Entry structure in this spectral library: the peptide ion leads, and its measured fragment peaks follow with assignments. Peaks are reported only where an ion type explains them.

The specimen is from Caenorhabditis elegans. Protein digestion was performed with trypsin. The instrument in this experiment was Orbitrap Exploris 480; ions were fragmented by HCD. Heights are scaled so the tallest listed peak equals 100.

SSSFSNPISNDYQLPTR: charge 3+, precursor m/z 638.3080
120.080 27 Imm-F
136.075 44 Imm-Y
147.076 26 a(2)
175.118 30 y(1)
244.090 18 b(3)-H2O
373.215 96 y(3)
486.301 51 y(4)
592.239 32 b(6)-H2O
610.257 30 b(6)
614.360 50 y(5)
777.413 40 y(6)
892.466 34 y(7)
1093.520 100 y(9)
Conf.: very strong, 99%

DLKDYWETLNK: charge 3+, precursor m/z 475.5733
129.102 85 y(1)-H2O
130.086 20 y(1)-NH3
136.075 19 Imm-Y
147.112 47 y(1)
159.091 100 Imm-W
201.122 72 a(2)
211.107 45 b(2)-H2O
244.129 16 y(2)-NH3
261.155 47 y(2)
339.204 6 b(3)-H2O
357.211 10 b(3)
374.239 16 y(3)
407.189 7 internal KDY
472.240 18 b(4)
586.315 23 y(5)-H2O
593.271 15 internal KDYW
604.329 39 y(5)
607.303 9 a(5)
635.302 28 b(5)
Conf.: very strong, 99%

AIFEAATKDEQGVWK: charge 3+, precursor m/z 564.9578
120.080 50 Imm-F
129.102 23 y(1)-H2O
147.112 11 y(1)
157.133 100 a(2)
159.091 15 Imm-W
185.128 29 b(2)
249.122 16 internal FE-CO
261.158 5 internal IF
277.118 16 internal FE
333.191 21 y(2)
348.155 12 internal FEA
495.252 7 y(8) 2+
545.778 10 y(9) 2+
581.299 9 y(10) 2+
616.814 33 y(11) 2+
672.828 7 y(12)-NH3 2+
681.336 18 y(12) 2+
746.378 6 y(6)
754.869 69 y(13) 2+
861.403 14 y(7)
1090.562 8 y(9)
Conf.: very strong, 99%

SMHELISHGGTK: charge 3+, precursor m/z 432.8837
129.101 93 y(1)-H2O
130.086 31 y(1)-NH3
147.112 49 y(1)
191.083 67 a(2)
250.133 23 y(5) 2+
356.136 26 b(3)
360.191 100 y(10) 3+
362.201 62 y(4)
462.251 18 y(9)-H2O 2+
485.178 35 b(4)
499.259 28 y(5)
539.784 61 y(10) 2+
586.290 67 y(6)
699.374 33 y(7)
812.453 22 y(8)
Conf.: very strong, 99%